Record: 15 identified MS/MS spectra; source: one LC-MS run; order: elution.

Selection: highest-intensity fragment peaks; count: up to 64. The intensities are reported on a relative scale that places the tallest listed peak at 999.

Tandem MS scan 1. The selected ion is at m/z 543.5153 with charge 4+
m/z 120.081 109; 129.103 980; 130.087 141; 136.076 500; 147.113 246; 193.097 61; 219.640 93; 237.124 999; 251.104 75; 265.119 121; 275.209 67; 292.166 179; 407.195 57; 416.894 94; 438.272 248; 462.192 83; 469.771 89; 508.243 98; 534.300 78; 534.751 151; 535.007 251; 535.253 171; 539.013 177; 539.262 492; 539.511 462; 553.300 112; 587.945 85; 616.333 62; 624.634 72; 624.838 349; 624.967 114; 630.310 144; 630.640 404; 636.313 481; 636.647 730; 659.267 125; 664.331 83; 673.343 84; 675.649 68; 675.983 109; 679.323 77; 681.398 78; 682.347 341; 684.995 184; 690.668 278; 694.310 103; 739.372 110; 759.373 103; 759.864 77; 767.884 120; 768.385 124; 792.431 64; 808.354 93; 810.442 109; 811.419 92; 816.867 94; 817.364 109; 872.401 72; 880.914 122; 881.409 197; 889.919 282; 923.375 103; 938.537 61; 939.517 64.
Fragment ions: F immonium = 120.081 | y1-18 = 129.103 | y1-17 = 130.087 | Y immonium = 136.076 | y1 = 147.113 | y3^2 = 219.640 | a2 = 237.124 | b2 = 265.119 | y2 = 275.209 | internal-YK = 292.166 | internal-YKD = 407.195 | y9^3 = 416.894 | y3 = 438.272 | b8^2 = 462.192 | y7^2 = 469.771 | b4 = 508.243 | y8-18^2 = 534.300 | prec-18^4 = 539.013 | prec-17^4 = 539.262 | prec-17^4 13C = 539.511 | y4 = 553.300 | y9^2 = 624.838 | y15^3 = 636.313 | y15^3 13C = 636.647 | y10-18^2 = 673.343 | b16^3 = 675.649 | b16^3 13C = 675.983 | y5 = 681.398 | y10^2 = 682.347 | y16^3 = 690.668 | b6 = 694.310 | y11^2 = 739.372 | y12-17^2 = 759.373 | y12^2 = 767.884 | y12^2 13C = 768.385 | y6-18 = 792.431 | b7 = 808.354 | y6 = 810.442 | y14-18^2 = 880.914 | y14-17^2 = 881.409 | y14^2 = 889.919 | b8 = 923.375 | y7 = 938.537
Likeliest peptide: TYKDEGNDYFKEKDYKK (99%)

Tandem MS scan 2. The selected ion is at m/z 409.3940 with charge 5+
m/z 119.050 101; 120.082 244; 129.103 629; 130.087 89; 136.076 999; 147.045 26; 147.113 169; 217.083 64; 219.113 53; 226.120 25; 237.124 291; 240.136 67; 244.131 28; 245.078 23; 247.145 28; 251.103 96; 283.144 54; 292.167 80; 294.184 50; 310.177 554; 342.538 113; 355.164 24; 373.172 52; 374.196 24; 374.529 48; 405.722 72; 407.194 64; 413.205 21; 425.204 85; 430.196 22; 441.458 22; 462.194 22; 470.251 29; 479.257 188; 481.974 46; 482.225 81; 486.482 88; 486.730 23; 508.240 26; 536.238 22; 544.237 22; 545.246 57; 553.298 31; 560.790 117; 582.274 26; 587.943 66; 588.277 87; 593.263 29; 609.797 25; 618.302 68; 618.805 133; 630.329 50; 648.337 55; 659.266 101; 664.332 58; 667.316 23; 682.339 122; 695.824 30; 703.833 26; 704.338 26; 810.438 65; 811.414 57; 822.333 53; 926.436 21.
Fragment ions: F immonium = 120.082 | y1-18 = 129.103 | y1-17 = 130.087 | Y immonium = 136.076 | y1 = 147.113 | internal-DE-28 = 217.083 | a2 = 237.124 | internal-KD = 244.131 | internal-DE = 245.078 | y2-18 = 292.167 | y2 = 310.177 | internal-KDE-18 = 355.164 | internal-KDE = 373.172 | y8^3 = 374.196 | y6^2 = 405.722 | y3-18 = 407.194 | y3 = 425.204 | internal-KDEG = 430.196 | b8^2 = 462.194 | y7-18^2 = 470.251 | y7^2 = 479.257 | b4 = 508.240 | internal-YKDE = 536.238 | y4 = 553.298 | y8^2 = 560.790 | y9^2 = 618.302 | y5-18 = 664.332 | y5 = 682.339 | y11^2 = 703.833 | y11^2 13C = 704.338 | y6 = 810.438
Likeliest peptide: TYKDEGNDYFKEKDYK (99%)

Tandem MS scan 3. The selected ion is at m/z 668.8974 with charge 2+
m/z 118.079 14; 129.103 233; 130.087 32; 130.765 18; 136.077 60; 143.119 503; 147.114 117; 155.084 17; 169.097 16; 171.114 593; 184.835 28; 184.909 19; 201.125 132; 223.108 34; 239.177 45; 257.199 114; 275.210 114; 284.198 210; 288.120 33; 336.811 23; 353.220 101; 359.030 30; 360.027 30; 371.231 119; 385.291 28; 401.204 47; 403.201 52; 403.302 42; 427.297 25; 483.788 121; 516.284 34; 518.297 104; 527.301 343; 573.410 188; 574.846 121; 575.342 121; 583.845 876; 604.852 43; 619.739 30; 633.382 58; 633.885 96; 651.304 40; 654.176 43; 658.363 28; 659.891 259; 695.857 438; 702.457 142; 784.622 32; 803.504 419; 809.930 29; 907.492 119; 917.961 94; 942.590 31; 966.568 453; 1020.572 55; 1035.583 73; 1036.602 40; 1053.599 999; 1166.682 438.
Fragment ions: y1-18 = 129.103 | y1-17 = 130.087 | Y immonium = 136.077 | a2 = 143.119 | y1 = 147.114 | b2 = 171.114 | internal-IS = 201.125 | y2-18 = 257.199 | y2 = 275.210 | b3 = 284.198 | internal-TEG = 288.120 | b4-18 = 353.220 | b4 = 371.231 | y3-18 = 385.291 | internal-TEGL = 401.204 | y3 = 403.302 | y8^2 = 483.788 | b5-18 = 516.284 | y9-18^2 = 518.297 | y9^2 = 527.301 | y5 = 573.410 | y10-18^2 = 574.846 | y10-18^2 13C = 575.342 | y10^2 = 583.845 | y11^2 = 633.382 | prec-18^2 = 659.891 | y6 = 702.457 | y7 = 803.504 | y8 = 966.568 | y9-18 = 1035.583 | y9 = 1053.599 | y10 = 1166.682
Likeliest peptide: AVISYTEGLKKK (99%)

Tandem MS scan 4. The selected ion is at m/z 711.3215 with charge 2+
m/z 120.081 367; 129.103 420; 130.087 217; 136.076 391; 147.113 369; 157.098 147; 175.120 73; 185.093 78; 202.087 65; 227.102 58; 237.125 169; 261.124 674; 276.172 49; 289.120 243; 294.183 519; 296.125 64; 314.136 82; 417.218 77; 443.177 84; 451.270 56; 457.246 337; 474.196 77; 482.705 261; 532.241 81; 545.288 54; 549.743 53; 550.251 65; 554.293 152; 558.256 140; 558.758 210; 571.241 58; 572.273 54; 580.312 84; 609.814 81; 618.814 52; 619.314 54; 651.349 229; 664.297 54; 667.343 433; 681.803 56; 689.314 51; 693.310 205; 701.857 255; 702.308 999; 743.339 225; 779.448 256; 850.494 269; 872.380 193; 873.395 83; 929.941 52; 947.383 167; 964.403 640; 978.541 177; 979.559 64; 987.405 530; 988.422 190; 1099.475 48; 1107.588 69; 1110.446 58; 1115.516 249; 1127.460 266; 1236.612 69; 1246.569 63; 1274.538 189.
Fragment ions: F immonium = 120.081 | y1-18 = 129.103 | y1-17 = 130.087 | Y immonium = 136.076 | y1 = 147.113 | y2-18 = 276.172 | b2-18 = 289.120 | y2 = 294.183 | b3-18 = 417.218 | y3 = 457.246 | b8-18^2 = 474.196 | b4-18 = 532.241 | y9-17^2 = 549.743 | b4 = 550.251 | y9^2 = 558.256 | y4 = 572.273 | prec-18^2 = 702.308 | y6 = 743.339 | y7 = 872.380 | b8-18 = 947.383 | y8 = 987.405 | b9-18 = 1110.446
Likeliest peptide: [Acetyl]-TYKDEGNDYFK (90%)

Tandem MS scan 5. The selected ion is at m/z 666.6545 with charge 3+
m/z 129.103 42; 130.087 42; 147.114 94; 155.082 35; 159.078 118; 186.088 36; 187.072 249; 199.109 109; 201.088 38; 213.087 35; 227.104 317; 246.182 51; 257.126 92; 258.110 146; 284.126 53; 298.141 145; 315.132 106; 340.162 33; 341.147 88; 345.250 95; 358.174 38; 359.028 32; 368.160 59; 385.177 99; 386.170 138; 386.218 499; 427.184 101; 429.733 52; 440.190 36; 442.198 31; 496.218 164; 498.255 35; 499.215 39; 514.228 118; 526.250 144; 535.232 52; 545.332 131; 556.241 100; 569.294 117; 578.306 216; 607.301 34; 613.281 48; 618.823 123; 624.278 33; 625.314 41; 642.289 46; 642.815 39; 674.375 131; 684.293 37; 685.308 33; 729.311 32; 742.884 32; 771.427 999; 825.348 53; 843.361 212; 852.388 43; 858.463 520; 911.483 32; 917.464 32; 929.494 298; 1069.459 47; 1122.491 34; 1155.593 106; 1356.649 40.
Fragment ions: y1-18 = 129.103 | y1-17 = 130.087 | y1 = 147.114 | internal-GP = 155.082 | a2 = 159.078 | internal-GAG = 186.088 | b2 = 187.072 | internal-PE-28 = 199.109 | internal-EA = 201.088 | internal-PE = 227.104 | y2 = 246.182 | internal-AGAG = 257.126 | b3 = 258.110 | internal-GPE = 284.126 | internal-PEA = 298.141 | b4 = 315.132 | internal-GGPE = 341.147 | y3 = 345.250 | a5 = 358.174 | b5-18 = 368.160 | b5 = 386.170 | y7^2 = 386.218 | internal-PEAE = 427.184 | y8^2 = 429.733 | b7-18 = 496.218 | b7 = 514.228 | internal-PEAEV = 526.250 | y5 = 545.332 | y11-18^2 = 569.294 | y11^2 = 578.306 | b9-18 = 624.278 | b9 = 642.289 | y6 = 674.375 | y7 = 771.427 | b12-18 = 825.348 | b12 = 843.361 | y8 = 858.463 | y9-18 = 911.483 | y9 = 929.494 | b14 = 1069.459 | b15-18 = 1122.491 | y11 = 1155.593
Likeliest peptide: GEAGAGAGASGGPEASPEAEVVK (99%)

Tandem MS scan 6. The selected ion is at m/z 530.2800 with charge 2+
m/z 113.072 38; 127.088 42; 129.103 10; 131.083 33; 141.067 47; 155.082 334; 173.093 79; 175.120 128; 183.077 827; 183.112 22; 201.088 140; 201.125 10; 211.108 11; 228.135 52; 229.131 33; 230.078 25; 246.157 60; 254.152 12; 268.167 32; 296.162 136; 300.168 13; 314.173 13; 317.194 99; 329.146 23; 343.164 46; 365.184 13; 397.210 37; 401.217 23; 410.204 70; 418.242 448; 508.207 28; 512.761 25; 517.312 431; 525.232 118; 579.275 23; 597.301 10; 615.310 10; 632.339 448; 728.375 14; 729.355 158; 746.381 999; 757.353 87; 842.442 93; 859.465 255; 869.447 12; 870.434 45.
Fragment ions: a2 = 173.093 | y1 = 175.120 | b2-18 = 183.077 | internal-VT-18 = 183.112 | b2 = 201.088 | internal-VT = 201.125 | internal-LN = 228.135 | y2-17 = 229.131 | internal-ND = 230.078 | y2 = 246.157 | b3-18 = 296.162 | y3-17 = 300.168 | b3 = 314.173 | y3 = 317.194 | internal-NDV = 329.146 | internal-LND = 343.164 | y7-17^2 = 365.184 | y4-17 = 401.217 | b4-18 = 410.204 | y4 = 418.242 | y5 = 517.312 | b5-18 = 525.232 | y6-17 = 615.310 | y6 = 632.339 | y7-18 = 728.375 | y7-17 = 729.355 | y7 = 746.381 | y8-17 = 842.442 | y8 = 859.465
Likeliest peptide: [Acetyl]-SALNDVTAAR (90%)

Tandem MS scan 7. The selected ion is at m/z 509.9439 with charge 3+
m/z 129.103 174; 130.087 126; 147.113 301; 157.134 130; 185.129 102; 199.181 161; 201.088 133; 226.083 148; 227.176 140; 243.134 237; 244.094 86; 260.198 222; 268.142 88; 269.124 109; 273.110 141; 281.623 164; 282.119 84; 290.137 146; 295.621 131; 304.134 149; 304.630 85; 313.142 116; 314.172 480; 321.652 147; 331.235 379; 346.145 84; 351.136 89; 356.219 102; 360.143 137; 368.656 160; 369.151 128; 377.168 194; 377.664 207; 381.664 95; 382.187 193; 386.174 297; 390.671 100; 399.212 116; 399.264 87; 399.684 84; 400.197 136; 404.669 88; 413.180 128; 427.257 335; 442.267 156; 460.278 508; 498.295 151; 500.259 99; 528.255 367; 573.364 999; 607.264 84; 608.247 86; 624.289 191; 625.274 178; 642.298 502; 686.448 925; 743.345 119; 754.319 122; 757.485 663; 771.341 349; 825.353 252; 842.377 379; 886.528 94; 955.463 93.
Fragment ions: y1-18 = 129.103 | y1-17 = 130.087 | y1 = 147.113 | internal-AL-28 = 157.134 | internal-AL = 185.129 | internal-LL-28 = 199.181 | internal-EA = 201.088 | internal-NE-18 = 226.083 | internal-LL = 227.176 | internal-LQ[Deamidated] = 243.134 | internal-NE = 244.094 | y2 = 260.198 | b2-18 = 268.142 | b2-17 = 269.124 | b5-17^2 = 313.142 | internal-EAL = 314.172 | b5^2 = 321.652 | y3 = 331.235 | internal-LLQ[Deamidated] = 356.219 | b6-18^2 = 377.168 | b6-17^2 = 377.664 | b3-18 = 382.187 | b6^2 = 386.174 | internal-RNQ = 399.212 | b3 = 400.197 | b7-17^2 = 413.180 | internal-EALL = 427.257 | y4-18 = 442.267 | y4 = 460.278 | a4 = 500.259 | b4 = 528.255 | y5 = 573.364 | b5-18 = 624.289 | b5-17 = 625.274 | b5 = 642.298 | y6 = 686.448 | a6 = 743.345 | b6-17 = 754.319 | y7 = 757.485 | b6 = 771.341 | b7-17 = 825.353 | b7 = 842.377 | y8 = 886.528 | b8 = 955.463
Likeliest peptide: ERNQNEALLQ[Deamidated]AIK (99%)

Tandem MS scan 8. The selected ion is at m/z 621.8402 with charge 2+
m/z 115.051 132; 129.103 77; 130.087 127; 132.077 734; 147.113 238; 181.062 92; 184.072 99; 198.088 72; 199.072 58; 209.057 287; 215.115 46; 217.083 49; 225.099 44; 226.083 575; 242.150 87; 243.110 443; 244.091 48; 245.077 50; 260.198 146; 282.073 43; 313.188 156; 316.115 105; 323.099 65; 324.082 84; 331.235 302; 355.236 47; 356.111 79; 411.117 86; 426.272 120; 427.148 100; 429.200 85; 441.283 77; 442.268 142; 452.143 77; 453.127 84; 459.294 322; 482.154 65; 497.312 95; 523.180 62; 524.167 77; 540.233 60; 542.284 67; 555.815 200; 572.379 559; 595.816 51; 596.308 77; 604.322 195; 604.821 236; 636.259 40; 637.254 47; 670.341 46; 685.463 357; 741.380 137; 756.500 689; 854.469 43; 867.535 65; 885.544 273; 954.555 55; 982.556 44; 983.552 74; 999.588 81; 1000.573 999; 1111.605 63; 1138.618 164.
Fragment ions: y1-18 = 129.103 | y1-17 = 130.087 | y1 = 147.113 | a2 = 215.115 | internal-N[Deamidated]E-28 = 217.083 | b2-18 = 225.099 | b2-17 = 226.083 | internal-LQ = 242.150 | b2 = 243.110 | internal-N[Deamidated]E = 245.077 | y2 = 260.198 | internal-LQA = 313.188 | internal-N[Deamidated]EA = 316.115 | y3 = 331.235 | internal-LLQ = 355.236 | internal-ALLQ = 426.272 | internal-N[Deamidated]EAL = 429.200 | y4-18 = 441.283 | y4-17 = 442.268 | y4 = 459.294 | y10-18^2 = 555.815 | y5 = 572.379 | y6 = 685.463 | y7 = 756.500 | y8-18 = 867.535 | y8 = 885.544 | y9-18 = 982.556 | y9-17 = 983.552 | y9 = 1000.573 | y10-17 = 1111.605
Likeliest peptide: NQN[Deamidated]EALLQAIK (99%)

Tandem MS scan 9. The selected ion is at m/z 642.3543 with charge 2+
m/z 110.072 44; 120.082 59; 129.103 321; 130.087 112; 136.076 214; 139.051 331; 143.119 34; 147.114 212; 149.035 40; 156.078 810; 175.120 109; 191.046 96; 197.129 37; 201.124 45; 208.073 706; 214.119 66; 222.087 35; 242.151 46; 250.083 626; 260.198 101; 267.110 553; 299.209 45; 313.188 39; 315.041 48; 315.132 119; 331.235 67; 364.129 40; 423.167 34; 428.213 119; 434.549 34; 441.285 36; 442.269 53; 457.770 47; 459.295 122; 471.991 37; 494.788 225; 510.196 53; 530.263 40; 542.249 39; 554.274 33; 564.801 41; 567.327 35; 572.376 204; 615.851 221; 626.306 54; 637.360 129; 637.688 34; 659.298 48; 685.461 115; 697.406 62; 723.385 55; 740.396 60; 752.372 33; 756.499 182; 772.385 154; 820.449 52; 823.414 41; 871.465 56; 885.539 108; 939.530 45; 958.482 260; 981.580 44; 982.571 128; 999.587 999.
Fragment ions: y1-18 = 129.103 | y1-17 = 130.087 | y1 = 147.114 | y2 = 260.198 | b2-18 = 267.110 | internal-LQA = 313.188 | internal-NEA = 315.132 | y3 = 331.235 | internal-NEAL = 428.213 | y4-18 = 441.285 | y4-17 = 442.269 | y4 = 459.295 | b4-18 = 510.196 | y5 = 572.376 | y6 = 685.461 | y7 = 756.499 | y8 = 885.539 | y9-18 = 981.580 | y9-17 = 982.571 | y9 = 999.587
Likeliest peptide: [Acetyl]-NQNEALLQAIK (99%)

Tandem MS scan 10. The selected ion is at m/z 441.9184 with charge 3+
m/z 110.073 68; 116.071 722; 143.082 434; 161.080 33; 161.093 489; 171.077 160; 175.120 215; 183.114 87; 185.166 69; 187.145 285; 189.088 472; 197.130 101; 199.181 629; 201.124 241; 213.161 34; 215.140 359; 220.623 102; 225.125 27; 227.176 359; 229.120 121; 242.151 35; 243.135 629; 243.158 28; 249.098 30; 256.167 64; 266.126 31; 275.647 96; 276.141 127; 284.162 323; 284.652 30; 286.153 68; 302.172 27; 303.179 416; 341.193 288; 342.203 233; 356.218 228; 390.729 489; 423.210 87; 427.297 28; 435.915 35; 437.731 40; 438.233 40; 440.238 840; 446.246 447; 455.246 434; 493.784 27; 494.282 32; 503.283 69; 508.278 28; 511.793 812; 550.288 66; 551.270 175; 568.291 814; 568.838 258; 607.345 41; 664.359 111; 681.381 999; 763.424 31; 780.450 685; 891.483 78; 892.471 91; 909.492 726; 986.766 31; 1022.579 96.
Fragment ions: H immonium = 110.073 | a2 = 161.093 | b2-18 = 171.077 | y1 = 175.120 | internal-VL-28 = 185.166 | internal-TL-28 = 187.145 | b2 = 189.088 | internal-TL-18 = 197.130 | internal-LL-28 = 199.181 | internal-Q[Deamidated]V-28 = 201.124 | internal-VL = 213.161 | internal-TL = 215.140 | y3^2 = 220.623 | internal-LL = 227.176 | internal-Q[Deamidated]V = 229.120 | internal-LQ = 242.151 | internal-LQ[Deamidated] = 243.135 | internal-QH = 266.126 | y4-17^2 = 276.141 | b3-18 = 284.162 | y4^2 = 284.652 | y2-17 = 286.153 | b3 = 302.172 | y2 = 303.179 | y5^2 = 341.193 | internal-LQ[Deamidated]V = 342.203 | internal-LLQ[Deamidated] = 356.218 | y6^2 = 390.729 | y3-17 = 423.210 | prec-18^3 = 435.915 | y3 = 440.238 | y7^2 = 455.246 | y8-17^2 = 503.283 | y8^2 = 511.793 | y4-18 = 550.288 | y4-17 = 551.270 | y4 = 568.291 | y5-17 = 664.359 | y5 = 681.381 | y6-17 = 763.424 | y6 = 780.450 | y7-17 = 892.471 | y7 = 909.492 | y8 = 1022.579
Likeliest peptide: STLLQ[Deamidated]VLQHQR (99%)

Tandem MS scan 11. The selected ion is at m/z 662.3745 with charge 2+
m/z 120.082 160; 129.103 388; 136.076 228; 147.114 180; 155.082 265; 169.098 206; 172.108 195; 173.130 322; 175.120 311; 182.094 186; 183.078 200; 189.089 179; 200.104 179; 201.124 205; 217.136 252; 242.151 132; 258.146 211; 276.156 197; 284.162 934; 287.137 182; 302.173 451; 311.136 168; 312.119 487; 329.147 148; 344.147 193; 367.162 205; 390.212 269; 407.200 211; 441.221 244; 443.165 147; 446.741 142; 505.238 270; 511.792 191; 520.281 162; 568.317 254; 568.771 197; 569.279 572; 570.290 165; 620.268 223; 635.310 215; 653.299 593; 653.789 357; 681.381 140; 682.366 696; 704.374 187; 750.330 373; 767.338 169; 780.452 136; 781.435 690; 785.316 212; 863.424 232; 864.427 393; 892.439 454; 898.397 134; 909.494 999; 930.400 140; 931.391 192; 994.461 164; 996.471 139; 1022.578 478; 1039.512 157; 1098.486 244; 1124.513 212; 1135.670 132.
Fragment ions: y1 = 175.120 | b2 = 189.089 | b3-18 = 284.162 | y2-17 = 287.137 | b3 = 302.173 | y3 = 441.221 | y7-17^2 = 446.741 | y8^2 = 511.792 | y4 = 569.279 | y5 = 682.366 | y6 = 781.435 | y7 = 909.494 | y8 = 1022.578 | y9 = 1135.670
Likeliest peptide: STLLQVLQHQ[Deamidated]R (98%)

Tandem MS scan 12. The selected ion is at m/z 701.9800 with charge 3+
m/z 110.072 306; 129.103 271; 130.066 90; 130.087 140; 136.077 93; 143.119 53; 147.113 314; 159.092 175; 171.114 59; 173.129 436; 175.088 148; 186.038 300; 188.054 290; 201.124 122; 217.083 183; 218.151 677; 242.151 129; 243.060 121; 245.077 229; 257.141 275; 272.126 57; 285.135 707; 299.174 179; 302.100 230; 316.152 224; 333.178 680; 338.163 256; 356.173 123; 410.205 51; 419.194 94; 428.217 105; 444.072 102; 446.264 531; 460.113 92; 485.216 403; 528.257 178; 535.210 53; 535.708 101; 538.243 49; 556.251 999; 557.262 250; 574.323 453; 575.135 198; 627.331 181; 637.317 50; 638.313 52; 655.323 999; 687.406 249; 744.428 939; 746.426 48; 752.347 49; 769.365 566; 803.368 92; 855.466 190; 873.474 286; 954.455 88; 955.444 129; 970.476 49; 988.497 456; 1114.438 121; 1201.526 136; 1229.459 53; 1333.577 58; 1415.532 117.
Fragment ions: H immonium = 110.072 | y1-18 = 129.103 | y1-17 = 130.087 | internal-AV-28 = 143.119 | y1 = 147.113 | W immonium = 159.092 | internal-AV = 171.114 | y2-17 = 201.124 | internal-DE-28 = 217.083 | y2 = 218.151 | internal-LQ = 242.151 | internal-DE = 245.077 | a2 = 257.141 | internal-AEA = 272.126 | b2 = 285.135 | internal-GLQ = 299.174 | internal-DEG = 302.100 | y3-17 = 316.152 | y3 = 333.178 | b3-18 = 338.163 | b3 = 356.173 | internal-FAEA = 419.194 | internal-EGLQ = 428.217 | y4 = 446.264 | b4 = 485.216 | a5 = 528.257 | b5-18 = 538.243 | b5 = 556.251 | y5 = 574.323 | a6 = 627.331 | b6-18 = 637.317 | b6 = 655.323 | y6 = 687.406 | y7 = 744.428 | b7-17 = 752.347 | b7 = 769.365 | y8-18 = 855.466 | y8 = 873.474 | b8 = 955.444 | y9 = 988.497
Likeliest peptide: HFAEAVNWC[Carbamidomethyl]DEGLQIDAK at M+1 (90%)

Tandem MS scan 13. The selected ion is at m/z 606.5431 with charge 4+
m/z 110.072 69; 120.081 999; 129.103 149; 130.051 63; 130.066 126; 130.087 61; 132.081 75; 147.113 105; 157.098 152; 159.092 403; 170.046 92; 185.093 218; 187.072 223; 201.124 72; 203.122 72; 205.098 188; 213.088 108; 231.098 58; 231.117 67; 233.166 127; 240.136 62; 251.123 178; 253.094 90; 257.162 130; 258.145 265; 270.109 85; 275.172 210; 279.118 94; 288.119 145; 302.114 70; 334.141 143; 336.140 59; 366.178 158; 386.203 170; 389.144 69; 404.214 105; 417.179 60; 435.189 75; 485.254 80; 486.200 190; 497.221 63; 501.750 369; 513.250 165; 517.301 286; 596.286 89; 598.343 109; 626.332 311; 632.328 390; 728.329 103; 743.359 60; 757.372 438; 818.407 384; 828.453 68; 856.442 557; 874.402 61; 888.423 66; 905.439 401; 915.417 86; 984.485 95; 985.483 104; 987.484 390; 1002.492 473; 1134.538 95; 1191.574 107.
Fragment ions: H immonium = 110.072 | F immonium = 120.081 | y1-18 = 129.103 | y1-17 = 130.087 | y1 = 147.113 | internal-PS-28 = 157.098 | W immonium = 159.092 | internal-PS = 185.093 | internal-GE = 187.072 | internal-MV-28 = 203.122 | internal-FG = 205.098 | internal-ET-18 = 213.088 | internal-ET = 231.098 | internal-MV = 231.117 | a2 = 233.166 | internal-MF-28 = 251.123 | internal-DH = 253.094 | y2-18 = 257.162 | y2-17 = 258.145 | internal-GET-18 = 270.109 | y2 = 275.172 | internal-MF = 279.118 | internal-GET = 288.119 | internal-WD = 302.114 | internal-FGE = 334.141 | internal-MFG = 336.140 | internal-IDH = 366.178 | y3-18 = 386.203 | internal-SWD = 389.144 | y3 = 404.214 | internal-FGET = 435.189 | a4 = 485.254 | internal-PSWD = 486.200 | internal-DHLM = 497.221 | y8^2 = 501.750 | b4 = 513.250 | y4 = 517.301 | b10^2 = 596.286 | b5 = 626.332 | y5 = 632.328 | internal-PSWDLE = 728.329 | b6 = 757.372 | y6 = 818.407 | b7 = 856.442 | y7 = 905.439 | y8-18 = 984.485 | y8-18 13C = 985.483 | b8 = 987.484 | y8 = 1002.492 | b10 = 1191.574
Likeliest peptide: FIDHLMVMFGETPSWDLEQK (99%)

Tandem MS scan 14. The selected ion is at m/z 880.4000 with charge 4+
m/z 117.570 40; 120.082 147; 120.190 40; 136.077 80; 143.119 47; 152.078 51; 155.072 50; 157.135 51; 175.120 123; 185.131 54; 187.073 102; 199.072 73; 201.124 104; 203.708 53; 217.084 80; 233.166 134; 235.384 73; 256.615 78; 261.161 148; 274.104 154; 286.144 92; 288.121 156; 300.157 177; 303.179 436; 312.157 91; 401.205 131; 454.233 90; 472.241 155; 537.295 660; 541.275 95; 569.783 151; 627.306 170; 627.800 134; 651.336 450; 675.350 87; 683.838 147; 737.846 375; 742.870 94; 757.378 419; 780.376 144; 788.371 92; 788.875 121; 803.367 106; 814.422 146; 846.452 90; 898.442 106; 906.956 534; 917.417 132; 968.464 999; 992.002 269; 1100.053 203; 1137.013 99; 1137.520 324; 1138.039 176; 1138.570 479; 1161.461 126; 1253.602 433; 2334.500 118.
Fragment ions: F immonium = 120.082 | y1 = 175.120 | internal-EG = 187.073 | internal-SE-18 = 199.072 | internal-LS = 201.124 | internal-SE = 217.084 | internal-LF-28 = 233.166 | internal-LF = 261.161 | internal-DSA = 274.104 | internal-LDG = 286.144 | internal-SEA = 288.121 | internal-EGL = 300.157 | y3 = 303.179 | y5 = 537.295 | y10^2 = 541.275 | y11^2 = 569.783 | y12^2 = 627.306 | y6 = 651.336 | y13^2 = 683.838 | y14^2 = 757.378 | y7 = 780.376 | y17-17^2 = 898.442 | y17^2 = 906.956 | y9 = 968.464 | y19^2 = 992.002 | y21^2 = 1100.053 | y11 = 1138.570 | y12 = 1253.602
Likeliest peptide: [Acetyl]-LSEAAC[Carbamidomethyl]EDEDSASEGLGELFLDGLSTENPHGAR (90%)

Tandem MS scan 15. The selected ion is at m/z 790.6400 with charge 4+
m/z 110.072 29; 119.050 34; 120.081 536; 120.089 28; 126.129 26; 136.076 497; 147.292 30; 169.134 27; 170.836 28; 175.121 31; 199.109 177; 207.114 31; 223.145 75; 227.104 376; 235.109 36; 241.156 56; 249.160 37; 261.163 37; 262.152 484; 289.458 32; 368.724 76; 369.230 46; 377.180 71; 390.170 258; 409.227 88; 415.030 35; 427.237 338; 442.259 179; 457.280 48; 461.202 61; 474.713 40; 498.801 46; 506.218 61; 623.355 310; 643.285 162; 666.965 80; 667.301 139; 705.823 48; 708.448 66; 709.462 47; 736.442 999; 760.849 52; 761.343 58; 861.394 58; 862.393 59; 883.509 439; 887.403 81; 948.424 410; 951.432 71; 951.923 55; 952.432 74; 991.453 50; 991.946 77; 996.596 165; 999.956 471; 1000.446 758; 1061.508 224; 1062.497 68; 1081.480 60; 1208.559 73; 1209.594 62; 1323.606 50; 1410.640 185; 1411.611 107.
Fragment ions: H immonium = 110.072 | F immonium = 120.081 | Y immonium = 136.076 | y1 = 175.121 | y2 = 262.152 | y3 = 377.180 | internal-YPE = 390.170 | y8^2 = 474.713 | y4 = 506.218 | y5 = 643.285 | y17^3 = 666.965 | y17^3 13C = 667.301 | y12^2 = 705.823 | y13-18^2 = 760.849 | y13-17^2 = 761.343 | y7 = 861.394 | y7 13C = 862.393 | y8 = 948.424 | y16^2 = 951.432 | y17-17^2 = 991.453 | y17-17^2 13C = 991.946 | y17^2 = 999.956 | y9 = 1061.508 | y18^2 = 1081.480 | y10 = 1208.559 | y11 = 1323.606 | y12 = 1410.640
Likeliest peptide: [Acetyl]-LSWPVLFLYPEYAQSDFISAFHEDSR (90%)

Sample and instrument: Species: Homo sapiens. The proteins underwent trypsin digestion. Fragmentation: HCD.